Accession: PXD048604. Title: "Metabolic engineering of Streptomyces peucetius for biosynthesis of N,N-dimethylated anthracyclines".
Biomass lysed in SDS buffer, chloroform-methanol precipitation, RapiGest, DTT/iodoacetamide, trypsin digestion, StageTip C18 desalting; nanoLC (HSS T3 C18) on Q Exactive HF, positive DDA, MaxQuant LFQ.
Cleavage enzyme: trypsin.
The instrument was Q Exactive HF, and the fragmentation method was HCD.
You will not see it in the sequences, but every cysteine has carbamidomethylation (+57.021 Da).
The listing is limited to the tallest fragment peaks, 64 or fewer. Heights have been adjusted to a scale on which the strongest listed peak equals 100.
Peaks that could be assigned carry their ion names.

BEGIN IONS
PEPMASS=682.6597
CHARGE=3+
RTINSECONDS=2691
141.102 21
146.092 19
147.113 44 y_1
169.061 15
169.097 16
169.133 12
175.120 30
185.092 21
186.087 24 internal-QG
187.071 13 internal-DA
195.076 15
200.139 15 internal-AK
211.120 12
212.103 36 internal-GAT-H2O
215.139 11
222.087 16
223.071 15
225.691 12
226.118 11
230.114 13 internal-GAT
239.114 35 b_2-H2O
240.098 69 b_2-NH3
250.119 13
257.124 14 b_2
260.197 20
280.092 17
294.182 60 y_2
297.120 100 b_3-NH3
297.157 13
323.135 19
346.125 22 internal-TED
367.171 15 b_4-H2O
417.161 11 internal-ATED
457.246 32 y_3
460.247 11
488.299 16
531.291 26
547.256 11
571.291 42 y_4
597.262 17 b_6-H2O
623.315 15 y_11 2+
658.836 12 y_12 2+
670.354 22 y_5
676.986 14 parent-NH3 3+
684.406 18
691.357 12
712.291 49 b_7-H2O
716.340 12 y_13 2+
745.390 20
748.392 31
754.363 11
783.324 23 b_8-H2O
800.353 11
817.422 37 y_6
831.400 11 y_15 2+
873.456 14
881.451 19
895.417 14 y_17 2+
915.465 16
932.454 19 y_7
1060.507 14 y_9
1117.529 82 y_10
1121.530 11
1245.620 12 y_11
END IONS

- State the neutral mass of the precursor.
  2044.957 Da, calculated as (m/z − 1.00728) × 3.

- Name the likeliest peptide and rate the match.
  {"QQGATEDAKGGADFVNYFK": "99%"}

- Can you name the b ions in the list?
  b2.